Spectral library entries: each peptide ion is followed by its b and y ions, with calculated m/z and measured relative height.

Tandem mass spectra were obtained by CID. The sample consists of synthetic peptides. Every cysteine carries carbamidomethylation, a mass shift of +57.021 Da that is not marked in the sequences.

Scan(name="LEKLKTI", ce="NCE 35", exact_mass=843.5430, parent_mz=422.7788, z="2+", mz=np.array([132.102, 233.150, 243.134, 301.715, 306.708, 357.231, 361.245, 366.237, 371.229, 474.329, 484.313, 602.424, 612.408, 713.456, 731.466]), intensity=np.array([45, 204, 363, 136, 23, 454, 91, 386, 114, 204, 204, 999, 386, 182, 227]), ion=["y1", "y2", "b2", "y5²⁺", "b5²⁺", "b6²⁺", "y3", "y6²⁺", "b3", "y4", "b4", "y5", "b5", "b6", "y6"])

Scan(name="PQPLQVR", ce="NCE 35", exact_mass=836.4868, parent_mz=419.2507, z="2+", mz=np.array([226.119, 306.695, 402.246, 612.383]), intensity=np.array([400, 10, 20, 999]), ion=["b2", "y5²⁺", "y3", "y5"])

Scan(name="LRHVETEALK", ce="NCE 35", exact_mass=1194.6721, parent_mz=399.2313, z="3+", mz=np.array([147.113, 204.129, 230.642, 253.664, 260.197, 270.192, 281.166, 318.185, 331.234, 345.687, 368.709, 407.251, 433.230, 460.277, 463.751, 468.749, 506.320, 525.291, 541.801, 561.324, 635.362, 690.367, 736.410, 789.435, 865.453, 936.490]), intensity=np.array([170, 80, 30, 220, 60, 130, 50, 979, 210, 20, 180, 719, 290, 280, 50, 879, 200, 160, 559, 999, 120, 490, 10, 60, 20, 170]), ion=["y1", "b3²⁺", "y4²⁺", "b4²⁺", "y2", "b2", "y5²⁺", "b5²⁺", "y3", "y6²⁺", "b6²⁺", "b3", "b7²⁺", "y4", "y8²⁺", "b8²⁺", "b4", "b9²⁺", "y9²⁺", "y5", "b5", "y6", "b6", "y7", "b7", "b8"])

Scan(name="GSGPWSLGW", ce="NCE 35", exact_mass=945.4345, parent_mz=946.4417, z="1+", mz=np.array([462.235, 485.214, 572.246, 648.314, 685.330, 742.352, 745.367, 802.388]), intensity=np.array([91, 242, 212, 61, 999, 636, 454, 757]), ion=["y4", "b5", "b6", "y5", "b7", "b8", "y6", "y7"])

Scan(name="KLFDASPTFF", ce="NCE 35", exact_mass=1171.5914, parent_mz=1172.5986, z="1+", mz=np.array([389.255, 504.282, 511.255, 575.319, 598.287, 662.351, 669.324, 759.404, 860.451, 931.420, 1007.520, 1044.504]), intensity=np.array([30, 230, 130, 120, 80, 500, 10, 40, 150, 50, 999, 30]), ion=["b3", "b4", "y4", "b5", "y5", "b6", "y6", "b7", "b8", "y8", "b9", "y9"])

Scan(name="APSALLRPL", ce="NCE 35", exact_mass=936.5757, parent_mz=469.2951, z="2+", mz=np.array([169.097, 229.155, 256.129, 306.216, 327.166, 355.221, 385.256, 403.748, 433.777, 440.250, 498.340, 553.334, 611.424, 682.461, 709.436, 769.493, 806.488]), intensity=np.array([68, 356, 85, 68, 102, 152, 356, 643, 508, 254, 525, 135, 322, 102, 999, 305, 322]), ion=["b2", "y2", "b3", "y5²⁺", "b4", "b7²⁺", "y3", "b8²⁺", "y8²⁺", "b5", "y4", "b6", "y5", "y6", "b7", "y7", "b8"])

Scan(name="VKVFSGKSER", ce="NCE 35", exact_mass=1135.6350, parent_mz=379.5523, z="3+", mz=np.array([175.119, 228.171, 288.659, 304.162, 309.684, 327.239, 332.175, 373.732, 391.194, 405.709, 417.248, 455.243, 474.307, 481.769, 519.289, 576.310, 663.342]), intensity=np.array([60, 80, 20, 10, 20, 30, 60, 180, 70, 150, 40, 999, 130, 30, 260, 10, 40]), ion=["y1", "b2", "y5²⁺", "y2", "b6²⁺", "b3", "y6²⁺", "b7²⁺", "y3", "y7²⁺", "b8²⁺", "y8²⁺", "b4", "b9²⁺", "y4", "y5", "y6"])

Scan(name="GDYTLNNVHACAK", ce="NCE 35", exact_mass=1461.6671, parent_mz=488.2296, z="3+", mz=np.array([173.056, 293.642, 336.119, 343.176, 400.198, 437.167, 449.218, 457.219, 513.761, 550.251, 564.285, 586.277, 623.269, 645.817, 658.788]), intensity=np.array([60, 20, 90, 40, 40, 120, 20, 559, 969, 70, 569, 40, 10, 999, 20]), ion=["b2", "y5²⁺", "b3", "y6²⁺", "y7²⁺", "b4", "y4", "y8²⁺", "y9²⁺", "b5", "y10²⁺", "y5", "b11²⁺", "y11²⁺", "b12²⁺"])

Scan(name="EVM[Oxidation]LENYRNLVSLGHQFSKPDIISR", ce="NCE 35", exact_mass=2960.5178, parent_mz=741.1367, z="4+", mz=np.array([350.703, 375.235, 376.154, 414.751, 443.242, 462.249, 488.319, 489.238, 499.944, 526.247, 528.955, 531.801, 561.977, 583.269, 595.830, 599.672, 603.346, 618.280, 633.984, 637.686, 639.811, 664.359, 683.007, 689.345, 692.870, 700.399, 712.018, 732.323, 749.412, 754.716, 782.089, 792.928, 825.103, 828.494, 842.462, 863.104, 886.443, 895.387, 899.005, 900.799, 911.810, 915.526, 929.809, 944.832, 950.473, 956.026, 1034.077, 1062.594, 1067.523, 1131.570, 1278.615]), intensity=np.array([70, 20, 20, 10, 50, 30, 80, 30, 20, 10, 70, 30, 50, 30, 30, 30, 30, 30, 20, 30, 80, 130, 30, 100, 390, 180, 10, 230, 60, 10, 310, 999, 340, 20, 270, 350, 40, 20, 40, 10, 529, 40, 20, 20, 10, 50, 10, 40, 20, 30, 10]), ion=["y6²⁺", "y3", "b3", "y7²⁺", "y11³⁺", "y12³⁺", "y4", "b4", "y13³⁺", "b8²⁺", "y14³⁺", "y9²⁺", "y15³⁺", "b9²⁺", "y10²⁺", "y16³⁺", "y5", "b5", "b16³⁺", "y17³⁺", "b10²⁺", "y11²⁺", "b17³⁺", "b11²⁺", "y12²⁺", "y6", "b18³⁺", "b6", "y13²⁺", "b19³⁺", "y20³⁺", "y14²⁺", "y21³⁺", "y7", "y15²⁺", "b22³⁺", "b15²⁺", "b7", "y16²⁺", "b23³⁺", "y23³⁺", "y8", "b24³⁺", "y24³⁺", "b16²⁺", "y17²⁺", "y18²⁺", "y9", "b18²⁺", "b19²⁺", "b10"])

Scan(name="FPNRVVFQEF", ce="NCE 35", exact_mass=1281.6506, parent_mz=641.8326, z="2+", mz=np.array([245.128, 295.129, 423.187, 430.742, 494.772, 515.273, 559.293, 568.298, 570.256, 614.341, 669.324, 713.409, 768.393, 860.478, 924.494, 988.536, 1038.537, 1117.579, 1135.589]), intensity=np.array([10, 60, 110, 30, 190, 70, 799, 130, 320, 190, 50, 999, 30, 490, 10, 549, 50, 60, 20]), ion=["b2", "y2", "y3", "b7²⁺", "b8²⁺", "b4", "b9²⁺", "y9²⁺", "y4", "b5", "y5", "b6", "y6", "b7", "y7", "b8", "y8", "b9", "y9"])

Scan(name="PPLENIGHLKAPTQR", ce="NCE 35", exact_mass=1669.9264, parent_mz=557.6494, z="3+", mz=np.array([175.119, 251.143, 308.197, 350.709, 407.251, 429.727, 437.239, 475.780, 486.269, 501.278, 504.291, 550.317, 551.282, 560.833, 572.315, 585.835, 617.854, 634.362, 664.366, 682.376, 684.885, 700.410, 721.388, 738.918, 748.915, 787.444, 813.494, 858.447, 950.553, 971.531, 1007.574]), intensity=np.array([20, 20, 20, 70, 120, 619, 50, 100, 190, 549, 60, 270, 360, 10, 539, 340, 120, 30, 40, 250, 10, 490, 120, 330, 50, 999, 120, 210, 20, 90, 20]), ion=["y1", "y4²⁺", "b3", "y6²⁺", "y7²⁺", "b8²⁺", "b4", "y8²⁺", "b9²⁺", "y4", "y9²⁺", "b10²⁺", "b5", "y10²⁺", "y5", "b11²⁺", "y11²⁺", "b12²⁺", "b6", "y12²⁺", "b13²⁺", "y6", "b7", "y13²⁺", "b14²⁺", "y14²⁺", "y7", "b8", "y8", "b9", "y9"])

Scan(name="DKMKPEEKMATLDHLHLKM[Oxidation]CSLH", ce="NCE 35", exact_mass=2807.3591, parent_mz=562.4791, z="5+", mz=np.array([244.129, 332.133, 356.193, 375.170, 385.532, 429.705, 431.218, 452.723, 468.240, 469.560, 493.752, 503.265, 506.583, 516.224, 521.252, 540.938, 552.269, 577.794, 589.964, 594.791, 600.317, 608.297, 635.650, 645.315, 646.324, 650.995, 663.259, 673.345, 694.009, 701.857, 703.837, 716.043, 729.360, 737.024, 759.371, 760.379, 765.055, 769.375, 791.354, 810.903, 812.073, 818.398, 827.900, 846.421, 858.403, 884.442]), intensity=np.array([55, 55, 55, 83, 55, 28, 166, 111, 55, 55, 139, 55, 55, 999, 888, 166, 305, 250, 111, 83, 55, 333, 194, 55, 139, 83, 111, 55, 111, 55, 111, 55, 361, 28, 278, 139, 28, 999, 55, 28, 83, 28, 83, 55, 55, 28]), ion=["b2", "y5²⁺", "y3", "b3", "y9³⁺", "b7²⁺", "y10³⁺", "y7²⁺", "b12³⁺", "y11³⁺", "b8²⁺", "b4", "b13³⁺", "y4", "y8²⁺", "y13³⁺", "b14³⁺", "y9²⁺", "b15³⁺", "b10²⁺", "b5", "y15³⁺", "b16³⁺", "b11²⁺", "y10²⁺", "y16³⁺", "y5", "b17³⁺", "y17³⁺", "b12²⁺", "y11²⁺", "b18³⁺", "b6", "y18³⁺", "b13²⁺", "y12²⁺", "b19³⁺", "y19³⁺", "y6", "y13²⁺", "y20³⁺", "b20³⁺", "b14²⁺", "y14²⁺", "b7", "b15²⁺"])